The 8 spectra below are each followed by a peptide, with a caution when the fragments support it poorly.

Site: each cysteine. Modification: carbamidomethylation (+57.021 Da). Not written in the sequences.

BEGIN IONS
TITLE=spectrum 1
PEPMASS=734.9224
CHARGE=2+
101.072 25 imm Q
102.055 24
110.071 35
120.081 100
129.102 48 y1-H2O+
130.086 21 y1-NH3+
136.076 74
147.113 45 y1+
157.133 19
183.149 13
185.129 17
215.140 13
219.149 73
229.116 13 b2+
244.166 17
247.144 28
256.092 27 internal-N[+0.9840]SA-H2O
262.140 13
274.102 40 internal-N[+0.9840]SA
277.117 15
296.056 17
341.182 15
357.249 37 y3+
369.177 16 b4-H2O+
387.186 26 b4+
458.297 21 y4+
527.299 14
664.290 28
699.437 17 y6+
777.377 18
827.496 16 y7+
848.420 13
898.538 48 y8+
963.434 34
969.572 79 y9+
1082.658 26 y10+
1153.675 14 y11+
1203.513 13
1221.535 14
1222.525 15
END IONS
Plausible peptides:
1. LN[+0.9840]SALAAQLQTPIK | 98%

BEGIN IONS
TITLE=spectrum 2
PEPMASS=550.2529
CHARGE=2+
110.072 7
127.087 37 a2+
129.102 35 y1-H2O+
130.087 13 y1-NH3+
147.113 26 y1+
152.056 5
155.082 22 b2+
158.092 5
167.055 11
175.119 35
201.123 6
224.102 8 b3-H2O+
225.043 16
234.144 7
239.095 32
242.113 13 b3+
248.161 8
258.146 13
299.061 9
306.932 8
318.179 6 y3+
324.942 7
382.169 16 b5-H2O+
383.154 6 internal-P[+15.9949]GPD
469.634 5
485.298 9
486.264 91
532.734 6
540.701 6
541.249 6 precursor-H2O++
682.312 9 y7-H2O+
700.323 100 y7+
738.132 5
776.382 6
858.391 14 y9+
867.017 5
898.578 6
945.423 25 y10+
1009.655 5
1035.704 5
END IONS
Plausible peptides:
1. GPSGTP[+15.9949]GPDGNK | 35%
2. other | 65%

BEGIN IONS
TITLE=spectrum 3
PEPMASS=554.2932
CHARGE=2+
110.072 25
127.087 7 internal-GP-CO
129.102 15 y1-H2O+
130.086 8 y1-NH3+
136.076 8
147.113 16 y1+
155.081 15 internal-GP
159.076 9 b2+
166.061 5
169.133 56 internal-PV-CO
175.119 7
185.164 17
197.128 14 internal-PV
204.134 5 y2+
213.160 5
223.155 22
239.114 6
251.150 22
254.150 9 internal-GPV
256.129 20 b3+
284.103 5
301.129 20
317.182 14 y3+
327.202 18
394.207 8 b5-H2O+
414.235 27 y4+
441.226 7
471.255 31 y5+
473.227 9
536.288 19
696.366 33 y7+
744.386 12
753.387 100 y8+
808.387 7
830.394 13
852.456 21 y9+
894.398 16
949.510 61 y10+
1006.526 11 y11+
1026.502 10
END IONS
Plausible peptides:
1. TGPVGPQGPP[+15.9949]GK | 75%
2. other | 25%

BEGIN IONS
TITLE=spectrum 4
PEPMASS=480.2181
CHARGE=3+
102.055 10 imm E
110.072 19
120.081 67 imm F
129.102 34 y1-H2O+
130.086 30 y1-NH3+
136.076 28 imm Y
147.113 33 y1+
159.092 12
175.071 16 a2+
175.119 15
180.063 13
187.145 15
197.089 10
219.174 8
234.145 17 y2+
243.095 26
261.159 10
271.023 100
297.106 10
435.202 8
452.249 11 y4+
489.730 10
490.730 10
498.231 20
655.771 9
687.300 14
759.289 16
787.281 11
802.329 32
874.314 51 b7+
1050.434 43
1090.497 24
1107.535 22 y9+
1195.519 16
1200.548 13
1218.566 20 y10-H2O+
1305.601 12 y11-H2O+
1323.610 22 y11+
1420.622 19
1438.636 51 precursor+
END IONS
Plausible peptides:
1. DSELYLDLFASK with a calcium ion in place of two protons (+37.947 Da); the site is not settled | 90%

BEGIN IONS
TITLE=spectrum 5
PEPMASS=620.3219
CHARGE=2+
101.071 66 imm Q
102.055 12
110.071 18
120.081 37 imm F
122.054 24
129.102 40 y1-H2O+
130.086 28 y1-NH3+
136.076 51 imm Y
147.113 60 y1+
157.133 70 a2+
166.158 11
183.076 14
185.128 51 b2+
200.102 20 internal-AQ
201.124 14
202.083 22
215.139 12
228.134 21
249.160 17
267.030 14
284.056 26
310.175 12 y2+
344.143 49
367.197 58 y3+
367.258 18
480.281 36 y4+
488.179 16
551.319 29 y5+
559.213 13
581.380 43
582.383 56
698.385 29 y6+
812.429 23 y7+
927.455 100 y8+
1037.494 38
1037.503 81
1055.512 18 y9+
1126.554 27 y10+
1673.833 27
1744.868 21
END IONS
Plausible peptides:
1. LAQN[+0.9840]NFALGYK | 98%

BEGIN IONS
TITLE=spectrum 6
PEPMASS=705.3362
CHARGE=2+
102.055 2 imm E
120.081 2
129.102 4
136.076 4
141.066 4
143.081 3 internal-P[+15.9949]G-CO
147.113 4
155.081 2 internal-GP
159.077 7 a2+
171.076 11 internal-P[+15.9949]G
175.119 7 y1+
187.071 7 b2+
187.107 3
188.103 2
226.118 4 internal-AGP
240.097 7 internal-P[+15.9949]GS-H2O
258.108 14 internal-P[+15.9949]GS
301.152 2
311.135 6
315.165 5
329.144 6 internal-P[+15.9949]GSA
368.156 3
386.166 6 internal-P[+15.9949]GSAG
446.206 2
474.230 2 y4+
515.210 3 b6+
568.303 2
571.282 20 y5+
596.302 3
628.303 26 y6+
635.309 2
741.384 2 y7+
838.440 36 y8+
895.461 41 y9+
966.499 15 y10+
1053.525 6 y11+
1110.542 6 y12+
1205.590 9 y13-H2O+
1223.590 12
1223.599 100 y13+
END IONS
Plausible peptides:
1. GEP[+15.9949]GSAGPLGPP[+15.9949]GER | 75%
2. other | 25%

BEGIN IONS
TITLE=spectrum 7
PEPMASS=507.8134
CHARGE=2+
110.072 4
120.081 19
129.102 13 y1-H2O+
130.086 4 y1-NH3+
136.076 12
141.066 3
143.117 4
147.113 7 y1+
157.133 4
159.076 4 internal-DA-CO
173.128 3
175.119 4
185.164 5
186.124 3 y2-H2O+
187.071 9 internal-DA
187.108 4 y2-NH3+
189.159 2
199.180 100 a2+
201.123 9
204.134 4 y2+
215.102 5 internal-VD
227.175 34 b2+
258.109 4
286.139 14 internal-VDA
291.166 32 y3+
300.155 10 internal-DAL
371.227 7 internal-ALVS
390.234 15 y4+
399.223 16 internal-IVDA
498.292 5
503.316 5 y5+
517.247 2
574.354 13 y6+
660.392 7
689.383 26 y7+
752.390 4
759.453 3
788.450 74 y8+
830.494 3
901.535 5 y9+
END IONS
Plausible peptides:
1. LIVDALVSGK | 99%

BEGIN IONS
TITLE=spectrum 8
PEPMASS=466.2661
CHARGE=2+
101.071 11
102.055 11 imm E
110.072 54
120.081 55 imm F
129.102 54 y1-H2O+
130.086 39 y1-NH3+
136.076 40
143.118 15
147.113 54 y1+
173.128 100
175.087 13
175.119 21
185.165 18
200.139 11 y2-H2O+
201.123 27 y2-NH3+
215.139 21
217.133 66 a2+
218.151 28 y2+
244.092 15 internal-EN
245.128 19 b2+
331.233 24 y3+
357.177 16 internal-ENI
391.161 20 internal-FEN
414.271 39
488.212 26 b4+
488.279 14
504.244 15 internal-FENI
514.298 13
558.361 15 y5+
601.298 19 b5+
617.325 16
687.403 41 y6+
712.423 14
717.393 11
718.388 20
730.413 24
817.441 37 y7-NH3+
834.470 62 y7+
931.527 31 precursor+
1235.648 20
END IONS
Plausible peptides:
1. PFENILAK | 99%

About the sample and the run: The sample under study is from Danio rerio. The study tests how loss of Opa1, the gene behind autosomal optic atrophy, affects mitochondrial proteins in vivo, using zebrafish opa1 crispant larvae. Heads of opa1 crispant and buffer-injected control larvae at about 123 hours post fertilisation were compared by label-free proteomics. The peptides result from digestion with trypsin. Data were collected on Q Exactive. Charge deconvolution was applied to those fragments whose charge was readable.